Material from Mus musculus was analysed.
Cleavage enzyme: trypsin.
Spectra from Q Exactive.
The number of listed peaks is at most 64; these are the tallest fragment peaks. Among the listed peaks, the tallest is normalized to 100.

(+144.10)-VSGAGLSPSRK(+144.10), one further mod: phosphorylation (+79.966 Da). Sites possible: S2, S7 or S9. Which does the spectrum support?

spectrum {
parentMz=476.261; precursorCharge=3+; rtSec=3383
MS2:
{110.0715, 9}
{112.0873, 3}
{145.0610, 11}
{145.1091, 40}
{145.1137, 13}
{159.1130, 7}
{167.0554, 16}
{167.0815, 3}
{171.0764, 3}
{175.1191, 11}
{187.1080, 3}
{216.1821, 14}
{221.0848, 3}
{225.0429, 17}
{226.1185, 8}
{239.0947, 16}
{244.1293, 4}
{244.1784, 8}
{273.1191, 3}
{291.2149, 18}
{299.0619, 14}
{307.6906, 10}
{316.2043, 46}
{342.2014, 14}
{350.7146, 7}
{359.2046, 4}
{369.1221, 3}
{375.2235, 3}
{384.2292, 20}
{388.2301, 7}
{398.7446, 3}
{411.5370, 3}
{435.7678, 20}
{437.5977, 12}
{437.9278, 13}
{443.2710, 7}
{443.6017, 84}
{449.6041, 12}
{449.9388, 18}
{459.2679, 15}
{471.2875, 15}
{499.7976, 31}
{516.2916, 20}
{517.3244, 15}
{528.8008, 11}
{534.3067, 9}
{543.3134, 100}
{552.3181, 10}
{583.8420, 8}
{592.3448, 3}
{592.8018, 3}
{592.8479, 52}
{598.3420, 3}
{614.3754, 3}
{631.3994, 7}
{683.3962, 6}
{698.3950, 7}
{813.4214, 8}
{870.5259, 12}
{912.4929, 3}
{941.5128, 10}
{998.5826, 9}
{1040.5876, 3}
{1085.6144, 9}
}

The fragment evidence, y4++ at 316.2043 and y4 at 631.3994, agrees with S7 but not with S9. b3 at 388.2301, b4 at 459.2679 and b5 at 516.2916 will fit S7 but will not fit S2. The peptide is (+144.10)-VSGAGLS(+79.97)PSRK(+144.10), with the modification on S7.

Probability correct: 99%
What each peak is:
112.0873  imm(R-NH3)
145.0610  int SG
145.1091  cleaved tag
216.1821  a1
244.1784  b1
273.1191  int SGAG
291.2149  y1
307.6906  y4-NH3++
316.2043  y4++
350.7146  y5-H3PO4++
388.2301  b3
435.7678  y7-H3PO4++
443.6017  precursor-H3PO4+++
459.2679  b4
471.2875  y8-H3PO4++
499.7976  y9-H3PO4++
516.2916  b5
517.3244  y3-NH3
543.3134  y10-H3PO4++
614.3754  y4-NH3
631.3994  y4
698.3950  b7-H3PO4
870.5259  y7-H3PO4
998.5826  y9-H3PO4
1085.6144  y10-H3PO4